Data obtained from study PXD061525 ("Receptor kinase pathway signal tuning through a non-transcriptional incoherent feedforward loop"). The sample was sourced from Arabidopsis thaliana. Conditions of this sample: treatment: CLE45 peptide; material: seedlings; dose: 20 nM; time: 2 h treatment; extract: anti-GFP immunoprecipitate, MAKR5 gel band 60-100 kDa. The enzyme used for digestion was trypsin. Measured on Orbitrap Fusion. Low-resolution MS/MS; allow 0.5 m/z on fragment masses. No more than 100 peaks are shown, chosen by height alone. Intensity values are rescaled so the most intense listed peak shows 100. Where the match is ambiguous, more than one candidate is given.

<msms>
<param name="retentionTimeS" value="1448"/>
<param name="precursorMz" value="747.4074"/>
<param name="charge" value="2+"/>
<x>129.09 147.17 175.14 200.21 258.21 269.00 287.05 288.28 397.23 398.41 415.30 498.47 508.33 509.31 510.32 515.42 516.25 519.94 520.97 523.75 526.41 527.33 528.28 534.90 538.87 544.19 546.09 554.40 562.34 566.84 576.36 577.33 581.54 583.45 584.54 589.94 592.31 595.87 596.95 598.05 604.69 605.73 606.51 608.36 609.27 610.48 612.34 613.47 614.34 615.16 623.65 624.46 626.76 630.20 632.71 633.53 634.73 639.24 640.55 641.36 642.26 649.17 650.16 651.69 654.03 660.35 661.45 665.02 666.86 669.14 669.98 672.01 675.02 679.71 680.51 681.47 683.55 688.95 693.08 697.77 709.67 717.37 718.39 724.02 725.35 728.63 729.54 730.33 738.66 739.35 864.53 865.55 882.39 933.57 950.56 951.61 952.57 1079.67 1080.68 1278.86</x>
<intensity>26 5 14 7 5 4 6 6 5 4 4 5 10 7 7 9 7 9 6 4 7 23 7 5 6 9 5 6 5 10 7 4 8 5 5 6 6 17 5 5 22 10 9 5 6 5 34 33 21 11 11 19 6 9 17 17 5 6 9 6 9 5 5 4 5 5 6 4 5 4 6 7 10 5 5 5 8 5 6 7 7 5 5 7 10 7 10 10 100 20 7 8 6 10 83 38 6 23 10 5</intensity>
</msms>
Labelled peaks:
175.14  y1 +R
515.42  y4 +PKD
612.34  y5 +P
725.35  y6 +L
950.56  y8 +PQ
1079.67  y9 +E
604.69  y10++ +K
1278.86  y11 +A
287.05  b3 +QSA
415.30  b4 +K
544.19  b5 +E
641.36  b6 +P
882.39  b8 +QL
933.57  y8-NH3
397.23  b4-H2O
526.41  b5-H2O
527.33  b5-NH3
864.53  b8-H2O
865.55  b8-NH3
738.66  precursor-H2O++
528.28  b5-NH3 M+1
951.61  y8 M+1
1080.68  y9 M+1
Possible identities:
  QSAKEPQLPPKDR (high)
PTMs: none
Chemical formula: C64H108N20O21
Calculated mass: 1492.7998 Da
Explained intensity: 42%
Cleavages seen: 9 of 12
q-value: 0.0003
Residues whose order the peaks leave open: Q1-S2, P10-D12